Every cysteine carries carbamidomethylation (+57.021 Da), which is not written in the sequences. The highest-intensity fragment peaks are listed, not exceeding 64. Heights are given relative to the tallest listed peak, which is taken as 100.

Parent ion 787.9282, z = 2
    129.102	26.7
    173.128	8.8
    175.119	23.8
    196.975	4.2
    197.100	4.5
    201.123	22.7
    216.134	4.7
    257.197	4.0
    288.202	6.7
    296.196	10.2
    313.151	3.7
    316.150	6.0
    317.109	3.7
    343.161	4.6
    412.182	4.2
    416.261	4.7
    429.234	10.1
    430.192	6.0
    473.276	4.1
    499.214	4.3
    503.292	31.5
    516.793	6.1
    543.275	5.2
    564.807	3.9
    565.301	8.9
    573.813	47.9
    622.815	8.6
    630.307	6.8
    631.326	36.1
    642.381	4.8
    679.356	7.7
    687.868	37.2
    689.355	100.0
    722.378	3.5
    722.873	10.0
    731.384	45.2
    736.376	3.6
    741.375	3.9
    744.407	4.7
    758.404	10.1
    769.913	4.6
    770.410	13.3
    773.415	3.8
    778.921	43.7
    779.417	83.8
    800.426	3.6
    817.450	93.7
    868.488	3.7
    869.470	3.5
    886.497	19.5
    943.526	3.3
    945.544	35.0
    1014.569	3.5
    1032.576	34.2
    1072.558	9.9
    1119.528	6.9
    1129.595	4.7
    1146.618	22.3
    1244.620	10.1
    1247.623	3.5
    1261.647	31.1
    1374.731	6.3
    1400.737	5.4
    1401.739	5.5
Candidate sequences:
1. LSIDNSKKGESQLR [0.99]
Modifications: none; Calculated mass: 1573.8424 Da; Mass error: -0.3 ppm; Share of listed intensity explained: 91%; Species: Homo sapiens; Neutral mass: 1573.842 Da
Identified fragments: y1 (175.119), y2 (288.202), y3 (416.261), y4 (503.292), y6 (689.355), y7 (817.450), y8 (945.544), y8^2 (473.276), y9 (1032.576), y9^2 (516.793), y10 (1146.618), y10^2 (573.813), y11 (1261.647), y11^2 (631.326), y12 (1374.731), y12^2 (687.868), y13^2 (731.384), b2 (201.123), b4 (429.234), b5 (543.275), b6 (630.307), b7 (758.404), b8 (886.497), b9 (943.526), b10 (1072.558), b13 (1400.737), y7-17 (800.426), y9-18 (1014.569), y10-17 (1129.595), y10-18^2 (564.807), y10-17^2 (565.301), y11-17 (1244.620), y11-17^2 (622.815), y12-17^2 (679.356), y13-18^2 (722.378), y13-17^2 (722.873), b3-18 (296.196), b7-17 (741.375), b8-18 (868.488), b8-17 (869.470), a2 (173.128), precursor-18^2 (778.921), precursor-17^2 (779.417), internal-SK (216.134), internal-KK (257.197), internal-SID (316.150), internal-DNS (317.109), internal-IDN (343.161), internal-SIDN (430.192), b13 13C (1401.739)

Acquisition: organism=Homo sapiens. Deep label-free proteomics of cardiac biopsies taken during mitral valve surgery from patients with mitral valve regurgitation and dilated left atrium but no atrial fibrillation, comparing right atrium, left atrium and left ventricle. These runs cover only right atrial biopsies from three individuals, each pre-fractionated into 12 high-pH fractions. Protease for the digest: trypsin. Which instrument and fragmentation? Q Exactive and HCD.